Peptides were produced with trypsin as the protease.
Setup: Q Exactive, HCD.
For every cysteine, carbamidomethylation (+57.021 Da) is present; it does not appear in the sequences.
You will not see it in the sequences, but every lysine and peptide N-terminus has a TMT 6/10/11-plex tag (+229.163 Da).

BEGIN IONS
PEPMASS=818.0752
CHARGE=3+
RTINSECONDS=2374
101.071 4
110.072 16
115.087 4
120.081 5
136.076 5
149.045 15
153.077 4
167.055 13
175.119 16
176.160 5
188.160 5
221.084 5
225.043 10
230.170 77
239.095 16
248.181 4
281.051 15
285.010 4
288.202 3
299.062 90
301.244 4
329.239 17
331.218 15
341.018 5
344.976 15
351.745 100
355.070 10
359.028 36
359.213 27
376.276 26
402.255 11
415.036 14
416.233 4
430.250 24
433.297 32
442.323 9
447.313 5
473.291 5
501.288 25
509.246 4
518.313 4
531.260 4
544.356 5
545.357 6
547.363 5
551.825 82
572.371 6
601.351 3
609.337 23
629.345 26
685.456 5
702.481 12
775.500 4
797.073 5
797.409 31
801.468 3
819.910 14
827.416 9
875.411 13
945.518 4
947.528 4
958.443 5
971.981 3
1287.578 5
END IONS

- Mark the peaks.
  y1	376.276
y2	433.297
y4	702.481
y4++	351.745
y8++	551.825
y9++	609.337
b1	359.213
b2	430.250
b3	501.288
b4	629.345
b6	875.411
y3-NH3	572.371
y4-NH3	685.456
a1	331.218
a2	402.255
a3	473.291
a4	601.351
imm. Q	101.071
intact tag	230.170

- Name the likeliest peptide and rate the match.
  * EAAQMDM[+15.9949]VNDGVEDLRGK - 0.85

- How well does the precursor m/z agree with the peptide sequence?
  The error is -4.1 ppm relative to the theoretical m/z of 818.0786.